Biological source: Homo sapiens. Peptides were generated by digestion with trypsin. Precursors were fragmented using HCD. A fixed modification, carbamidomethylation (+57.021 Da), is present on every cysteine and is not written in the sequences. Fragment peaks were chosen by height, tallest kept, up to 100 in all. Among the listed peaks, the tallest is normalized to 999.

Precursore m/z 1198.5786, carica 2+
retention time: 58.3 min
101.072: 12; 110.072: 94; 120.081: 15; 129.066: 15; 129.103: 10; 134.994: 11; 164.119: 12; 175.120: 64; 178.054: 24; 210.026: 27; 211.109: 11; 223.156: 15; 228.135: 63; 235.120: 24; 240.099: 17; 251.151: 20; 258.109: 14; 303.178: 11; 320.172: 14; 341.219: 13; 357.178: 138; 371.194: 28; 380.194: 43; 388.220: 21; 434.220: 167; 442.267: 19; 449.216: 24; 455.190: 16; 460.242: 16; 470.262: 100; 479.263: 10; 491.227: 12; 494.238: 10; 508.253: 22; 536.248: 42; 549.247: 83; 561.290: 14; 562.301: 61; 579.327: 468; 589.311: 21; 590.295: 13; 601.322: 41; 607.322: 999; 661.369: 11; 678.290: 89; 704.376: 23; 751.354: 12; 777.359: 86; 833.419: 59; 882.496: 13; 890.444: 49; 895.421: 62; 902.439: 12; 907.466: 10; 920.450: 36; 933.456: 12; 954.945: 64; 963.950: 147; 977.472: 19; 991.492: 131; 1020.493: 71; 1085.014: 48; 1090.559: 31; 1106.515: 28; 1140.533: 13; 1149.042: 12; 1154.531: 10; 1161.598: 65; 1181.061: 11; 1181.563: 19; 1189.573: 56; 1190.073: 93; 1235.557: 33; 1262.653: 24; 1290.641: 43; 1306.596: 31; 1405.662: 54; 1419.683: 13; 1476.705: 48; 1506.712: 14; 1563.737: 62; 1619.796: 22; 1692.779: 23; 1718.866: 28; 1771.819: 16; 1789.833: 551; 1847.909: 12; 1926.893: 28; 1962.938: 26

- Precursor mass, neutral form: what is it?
  Multiplying (m/z − 1.00728) by 2 gives a neutral mass of 2395.143 Da.

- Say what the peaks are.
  [(175.12, "y1 +R"), (303.18, "y2 +Q"), (434.22, "y3 +M"), (549.25, "y4 +D"), (678.29, "y5 +E"), (777.36, "y6 +V"), (890.44, "y7 +L"), (991.49, "y8 +T"), (1090.56, "y9 +V"), (1161.60, "y10 +A"), (1290.64, "y11 +E"), (1419.68, "y12 +E"), (1476.71, "y13 +G"), (1563.74, "y14 +S"), (1692.78, "y15 +E"), (1789.83, "y16 +P"), (895.42, "y16++"), (1926.89, "y17 +H"), (963.95, "y17++"), (1020.49, "y18++ +L"), (1085.01, "y19++ +E"), (1149.04, "y20++ +Q"), (228.14, "b2 +VQ"), (357.18, "b3 +E"), (470.26, "b4 +L"), (607.32, "b5 +H"), (704.38, "b6 +P"), (833.42, "b7 +E"), (920.45, "b8 +S"), (977.47, "b9 +G"), (1106.52, "b10 +E"), (1235.56, "b11 +E"), (1306.60, "b12 +A"), (1405.66, "b13 +V"), (1506.71, "b14 +T"), (1619.80, "b15 +L"), (1718.87, "b16 +V"), (1847.91, "b17 +E"), (1962.94, "b18 +D"), (1771.82, "y16-H2O"), (954.95, "y17-H2O++"), (1140.53, "y20-NH3++"), (211.11, "b2-NH3"), (589.31, "b5-H2O"), (590.30, "b5-NH3"), (902.44, "b8-H2O"), (442.27, "a4"), (579.33, "a5"), (1189.57, "precursor-H2O++"), (1190.07, "precursor-NH3++"), (223.16, "int LH-CO"), (235.12, "int HP"), (240.10, "int QE-H2O"), (251.15, "int LH"), (258.11, "int QE"), (371.19, "int QEL"), (380.19, "int ELH"), (508.25, "int QELH"), (101.07, "immonium Q"), (110.07, "immonium H")]

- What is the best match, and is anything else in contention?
  VQELHPESGEEAVTLVEDMQR
Conf.: 99%

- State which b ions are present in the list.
  b2, b3, b4, b5, b6, b7, b8, b9, b10, b11, b12, b13, b14, b15, b16, b17 and b18.

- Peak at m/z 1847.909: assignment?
  m/z 1847.909 is due to b17, that is, the first 17 residues (VQELHPESGEEAVTLVE), charge 1+.

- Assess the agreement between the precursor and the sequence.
  The error is +4.2 ppm, given a calculated m/z of 1198.5736.